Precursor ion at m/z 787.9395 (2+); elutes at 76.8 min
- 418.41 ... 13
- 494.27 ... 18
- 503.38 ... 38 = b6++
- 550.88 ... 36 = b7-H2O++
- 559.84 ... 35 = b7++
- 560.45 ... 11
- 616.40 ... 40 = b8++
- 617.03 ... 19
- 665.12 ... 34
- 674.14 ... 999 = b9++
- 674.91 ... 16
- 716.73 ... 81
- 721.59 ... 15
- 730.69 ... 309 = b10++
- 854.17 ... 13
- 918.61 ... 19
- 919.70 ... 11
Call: [iTRAQ8plex]-LYAEHSLLDLP - 0.99
Modifications: an iTRAQ 8-plex tag on the N-terminus | Molecular formula: C66[13C]7H115N16[15N]O21 | Precursor error: -0.9 ppm | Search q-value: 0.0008 | From protein: Ceramide-1-phosphate transfer protein (Cptp, Q5XIS2) | Residues: 206-216 | Measured neutral mass: 1573.864 Da

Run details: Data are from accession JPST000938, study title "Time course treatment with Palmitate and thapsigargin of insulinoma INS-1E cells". Sample source (organism): Rattus rattus. The sample: material: INS-1E insulinoma cells; strain: INS-1E. The protease here was trypsin. Mass spectrometer LTQ Orbitrap Velos, fragmentation CID. Expect fragment mass errors of up to 0.5 m/z.